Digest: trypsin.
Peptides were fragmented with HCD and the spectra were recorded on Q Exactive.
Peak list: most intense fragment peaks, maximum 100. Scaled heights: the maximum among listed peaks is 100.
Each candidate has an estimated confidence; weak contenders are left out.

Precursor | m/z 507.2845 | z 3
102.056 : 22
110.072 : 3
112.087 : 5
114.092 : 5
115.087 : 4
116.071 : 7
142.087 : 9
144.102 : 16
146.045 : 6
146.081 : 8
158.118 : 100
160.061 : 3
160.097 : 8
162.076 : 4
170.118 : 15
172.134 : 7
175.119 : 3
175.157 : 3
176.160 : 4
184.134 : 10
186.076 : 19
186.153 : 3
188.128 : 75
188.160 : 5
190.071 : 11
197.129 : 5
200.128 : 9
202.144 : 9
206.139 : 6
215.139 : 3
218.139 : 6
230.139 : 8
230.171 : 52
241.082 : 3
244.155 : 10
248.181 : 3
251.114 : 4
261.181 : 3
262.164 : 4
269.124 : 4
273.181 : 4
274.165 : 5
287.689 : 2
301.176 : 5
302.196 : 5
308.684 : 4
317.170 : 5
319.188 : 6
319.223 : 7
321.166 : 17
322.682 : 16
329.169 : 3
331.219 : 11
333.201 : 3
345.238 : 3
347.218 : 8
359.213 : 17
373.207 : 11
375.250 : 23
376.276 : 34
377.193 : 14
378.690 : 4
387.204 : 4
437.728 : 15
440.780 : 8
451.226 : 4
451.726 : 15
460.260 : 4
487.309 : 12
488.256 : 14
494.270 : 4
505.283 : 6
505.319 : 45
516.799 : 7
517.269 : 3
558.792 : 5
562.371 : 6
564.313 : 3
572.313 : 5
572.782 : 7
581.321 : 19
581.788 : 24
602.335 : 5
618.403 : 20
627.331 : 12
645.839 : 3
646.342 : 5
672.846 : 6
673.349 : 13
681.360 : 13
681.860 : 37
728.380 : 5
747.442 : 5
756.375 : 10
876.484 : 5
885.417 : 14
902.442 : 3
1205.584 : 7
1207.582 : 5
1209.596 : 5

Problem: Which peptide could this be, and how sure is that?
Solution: {"[TMT6plex]-EEREEIEK[TMT6plex]": 0.99}

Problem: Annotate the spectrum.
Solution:
376.276 y1
505.319 y2
618.403 y3
747.442 y4
876.484 y5
516.799 y6++
581.321 y7++
359.213 b1
488.256 b2
322.682 b3++
387.204 b4++
902.442 b5
451.726 b5++
487.309 y2-H2O
244.155 y2-H2O++
572.313 y7-H2O++
627.331 b3-NH3
756.375 b4-NH3
378.690 b4-NH3++
885.417 b5-NH3
331.219 a1
460.260 a2
102.056 imm E
112.087 imm R-NH3
230.171 cleaved tag

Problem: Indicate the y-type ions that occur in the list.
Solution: y1, y2, y3, y4, y5, y6 and y7.

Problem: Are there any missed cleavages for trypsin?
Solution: The count is 1, after R3.

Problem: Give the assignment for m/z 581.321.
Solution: m/z 581.321 = y7++; the last 7 residues (EREEIEK), charge 2+.

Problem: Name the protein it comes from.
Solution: LIM domain only 7 (Lmo7, A0AAQ4VMW3), residues 709 to 716.